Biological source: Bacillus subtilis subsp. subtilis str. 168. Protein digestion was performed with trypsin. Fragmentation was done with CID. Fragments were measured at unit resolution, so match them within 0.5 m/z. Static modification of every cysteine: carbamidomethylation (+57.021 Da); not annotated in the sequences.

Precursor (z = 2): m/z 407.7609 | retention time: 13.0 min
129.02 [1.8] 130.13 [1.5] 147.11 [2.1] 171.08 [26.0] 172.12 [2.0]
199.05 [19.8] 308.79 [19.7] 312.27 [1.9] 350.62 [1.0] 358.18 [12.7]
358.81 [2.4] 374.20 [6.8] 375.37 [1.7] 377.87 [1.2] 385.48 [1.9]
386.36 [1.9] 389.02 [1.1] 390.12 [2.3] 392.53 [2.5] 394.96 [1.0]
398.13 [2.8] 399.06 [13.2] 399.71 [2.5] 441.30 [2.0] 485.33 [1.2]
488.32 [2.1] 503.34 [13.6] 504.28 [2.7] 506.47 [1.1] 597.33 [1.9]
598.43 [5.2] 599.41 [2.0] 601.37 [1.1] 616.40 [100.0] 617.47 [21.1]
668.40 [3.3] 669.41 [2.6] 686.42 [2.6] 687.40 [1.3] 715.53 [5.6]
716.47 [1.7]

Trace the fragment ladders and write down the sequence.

The precursor appears at m/z 407.7609 with charge 2+; its neutral mass is 813.507 Da.

Start at 19.018 (water plus a proton) and follow the y series from the C-terminus:
y1 147.11: +128.09 = K/Q
y3 374.20: +227.09 = maybe A + R, or K/Q + V, or L/I + N; order not shown
y4 503.34: +129.14 = E
y5 616.40: +113.06 = L/I
y6 715.53: +99.13 = V
Last y -> MH+ (whole peptide): 98.98 = V

b-ion series, N-terminus onward, starting at 1.007 (a proton):
b2 199.05: +198.04 = maybe P + T, or V + V; order not shown
b4 441.30: +242.25 = maybe E + L/I, or K/Q + N; order not shown
b6 668.40: +227.10 = maybe A + R, or K/Q + V, or L/I + N; order not shown
Last b ion to MH+ minus water: 128.10 = K/Q

Combined: VVLE[gap 227.10](K/Q). These steps give only the mass of each gap. Leu and Ile weigh the same, so both are written L.

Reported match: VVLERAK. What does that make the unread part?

Gap 227.10 -> RA (227.138)
Peptide mass: 813.507 Da (calculated).

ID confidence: high, 99%
Peak assignments: y5 = 616.40, a2 = 171.08, y5+i = 617.47, b2 = 199.05, y5(2+) = 308.79, y4 = 503.34, p-H2O(2+) = 399.06, y6(2+) = 358.18, y3 = 374.20, y6 = 715.53, y5-H2O = 598.43, b6 = 668.40, y4+i = 504.28, y1 = 147.11, b4 = 441.30, y6+i = 716.47, y3+i = 375.37